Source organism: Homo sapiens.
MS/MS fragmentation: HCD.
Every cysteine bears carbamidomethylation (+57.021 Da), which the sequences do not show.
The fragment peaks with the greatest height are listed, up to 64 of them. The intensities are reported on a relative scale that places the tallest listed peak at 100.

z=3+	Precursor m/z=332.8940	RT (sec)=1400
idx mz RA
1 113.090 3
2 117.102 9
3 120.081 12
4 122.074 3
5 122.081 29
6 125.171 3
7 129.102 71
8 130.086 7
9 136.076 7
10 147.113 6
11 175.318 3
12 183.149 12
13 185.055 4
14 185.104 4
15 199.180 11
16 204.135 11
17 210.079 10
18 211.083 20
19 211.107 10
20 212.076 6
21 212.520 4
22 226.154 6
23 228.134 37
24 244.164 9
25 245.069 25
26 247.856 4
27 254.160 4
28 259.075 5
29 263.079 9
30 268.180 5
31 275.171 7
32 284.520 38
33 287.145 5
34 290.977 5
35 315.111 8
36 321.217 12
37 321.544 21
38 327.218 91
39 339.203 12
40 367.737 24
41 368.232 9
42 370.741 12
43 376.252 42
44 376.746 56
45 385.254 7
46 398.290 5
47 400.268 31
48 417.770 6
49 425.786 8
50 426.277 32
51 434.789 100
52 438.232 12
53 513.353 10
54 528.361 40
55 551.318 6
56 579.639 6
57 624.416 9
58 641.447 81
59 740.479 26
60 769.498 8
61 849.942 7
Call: KVQLKRPK
Reliability: 99%
Modifications: none
Elemental formula: C45H85N15O10
Precursor error: -0.2 ppm
Share of listed intensity explained: 57%
Cleavages seen: 7 of 7
Precursor neutral mass: 995.660 Da
Identified fragments: y7++ at 434.789, precursor-NH3+++ at 327.218, y5 at 641.447, y1-H2O at 129.102, y6-NH3++ at 376.746, y4 at 528.361, internal-VQ at 228.134, y7-NH3++ at 426.277, y3 at 400.268, b3-NH3 at 339.203, y2 at 244.164, y5-NH3 at 624.416, y6 at 769.498, b7++ at 425.786, y6++ at 385.254, y1-NH3 at 130.086, y1 at 147.113, b4-H2O++ at 226.154, internal-LKR at 398.290, internal-RP at 254.160